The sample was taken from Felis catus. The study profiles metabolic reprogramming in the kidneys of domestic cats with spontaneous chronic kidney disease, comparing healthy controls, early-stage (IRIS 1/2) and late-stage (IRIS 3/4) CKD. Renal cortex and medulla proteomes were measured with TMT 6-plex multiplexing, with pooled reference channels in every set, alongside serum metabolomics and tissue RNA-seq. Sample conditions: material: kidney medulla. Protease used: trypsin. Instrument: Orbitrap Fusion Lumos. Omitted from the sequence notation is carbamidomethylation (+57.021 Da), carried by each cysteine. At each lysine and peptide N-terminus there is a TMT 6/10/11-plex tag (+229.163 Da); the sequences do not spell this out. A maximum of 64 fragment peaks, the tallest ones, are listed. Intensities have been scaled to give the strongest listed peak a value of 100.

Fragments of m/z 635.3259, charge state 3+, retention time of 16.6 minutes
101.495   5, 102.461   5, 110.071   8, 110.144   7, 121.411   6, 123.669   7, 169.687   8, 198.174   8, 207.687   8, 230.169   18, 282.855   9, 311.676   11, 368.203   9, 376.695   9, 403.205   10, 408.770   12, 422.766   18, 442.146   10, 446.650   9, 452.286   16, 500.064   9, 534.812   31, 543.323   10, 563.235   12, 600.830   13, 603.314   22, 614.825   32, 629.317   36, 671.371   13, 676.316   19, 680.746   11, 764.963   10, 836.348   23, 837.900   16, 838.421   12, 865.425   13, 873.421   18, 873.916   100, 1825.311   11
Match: KQESHCICGNGR
Conf.: confident, 99%
Mods: only the fixed ones
Mass error: +0.0 ppm
Cleavages seen: 6 of 11
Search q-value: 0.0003
From protein: Alpha-2-macroglobulin (A2M, A0ABI7YCN6)
Protein positions: 832-843
Organism: Felis catus
Stretches of unproven order: K1-E3, S4-H5, G9-G11
Assignments: 403.205 = y_4, 563.235 = y_5, 676.316 = y_6, 836.348 = y_7, 422.766 = b_3 2+, 534.812 = b_5 2+, 614.825 = b_6 2+, 671.371 = b_7 2+, 865.425 = b_11 2+, 629.317 = precursor-H2O 3+, 110.071 = immonium H, 230.169 = cleaved tag